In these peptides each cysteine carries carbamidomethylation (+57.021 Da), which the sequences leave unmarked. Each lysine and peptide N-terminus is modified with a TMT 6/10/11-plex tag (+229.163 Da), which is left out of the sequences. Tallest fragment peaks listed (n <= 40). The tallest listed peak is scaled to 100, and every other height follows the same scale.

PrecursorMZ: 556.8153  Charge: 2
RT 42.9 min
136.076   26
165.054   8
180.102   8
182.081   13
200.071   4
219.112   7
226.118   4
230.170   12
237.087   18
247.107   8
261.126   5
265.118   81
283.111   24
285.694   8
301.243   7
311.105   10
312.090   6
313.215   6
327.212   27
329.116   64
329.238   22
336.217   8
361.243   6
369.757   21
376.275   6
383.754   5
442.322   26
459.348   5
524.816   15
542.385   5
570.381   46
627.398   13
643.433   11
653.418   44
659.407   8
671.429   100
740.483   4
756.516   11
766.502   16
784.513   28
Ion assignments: 182.081 is y1 | 329.116 is y2 | 329.238 is b1 | 442.322 is b2 | 570.381 is b3 | 671.429 is b4 | 784.513 is b5 | 265.118 is y2-CH4SO | 311.105 is y2-H2O | 653.418 is b4-H2O | 766.502 is b5-H2O | 301.243 is a1 | 542.385 is a3 | 643.433 is a4 | 756.516 is a5 | 524.816 is p-CH4SO^2 | 261.126 is int IM(ox) | 136.076 is immonium Y | 230.170 is whole tag
First choice: VLQTIM(ox)Y [firm, 99%]
Mods: oxidation on M6
Chemical formula: C48[13C]4H86N9[15N]O14S
Calculated mass: 1111.6150 Da
Mass error: +0.9 ppm
From protein: Uncharacterized protein (DQK91_10590, A0A6P1ZGX4)
Position in protein: 83-89
Peptide ends: one end was not made by the enzyme

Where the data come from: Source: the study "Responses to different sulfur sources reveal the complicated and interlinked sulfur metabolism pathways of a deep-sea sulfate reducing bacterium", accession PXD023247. Source species: Oceanidesulfovibrio marinus. Experimental condition: run type: fraction series; strain: CS1; material: cells. Digestion enzyme: trypsin. Recorded with HCD fragmentation (instrument: Q Exactive Plus).